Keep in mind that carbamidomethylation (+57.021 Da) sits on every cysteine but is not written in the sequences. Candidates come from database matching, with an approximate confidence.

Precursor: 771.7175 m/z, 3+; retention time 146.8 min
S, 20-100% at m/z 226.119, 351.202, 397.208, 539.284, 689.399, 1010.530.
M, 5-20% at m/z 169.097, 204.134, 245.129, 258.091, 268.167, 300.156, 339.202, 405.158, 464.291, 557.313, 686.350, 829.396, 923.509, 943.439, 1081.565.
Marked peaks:
- 689.399: y6+
- 1010.530: y9+
- 351.202: y3+
- 397.208: int PAVE
- 226.119: int PQ
- 539.284: int PAVEAA
- 405.158: int PCF
- 1081.565: y10+
- 464.291: y4+
- 245.129: int FP
- 923.509: y8+
- 204.134: y2+
- 339.202: int PQI
- 686.350: b7+
- 169.097: int PA
- 300.156: int AVE
- 258.091: int PC
- 557.313: b6+
- 268.167: int PAV
Top hit: AAFPAVEAAPCFASSFPQIFGK, 90%
PTMs: only the fixed ones
Molecular formula: C109H157N25O29S
Theoretical neutral mass: 2312.1300 Da
Explained intensity: 94%
Backbone bonds with an ion: 9 of 21
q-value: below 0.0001
Taxon: Caenorhabditis elegans
Neutral mass: 2312.131 Da
Residues whose order the peaks leave open: A1-V6, A8-F12, S15-F16, P17-Q18, G21-K22

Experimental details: The specimen is from Caenorhabditis elegans. Experimental condition: material: whole animals, neuronal proteins labelled by TurboID; genotype: pan-neuronal pkc-1(A160E) gain of function; pan-neuronal TurboID; time: young adult; extract: streptavidin-enriched proteins, total peptides. Proteins were proteolysed with trypsin. These are HCD spectra acquired on Q Exactive HF.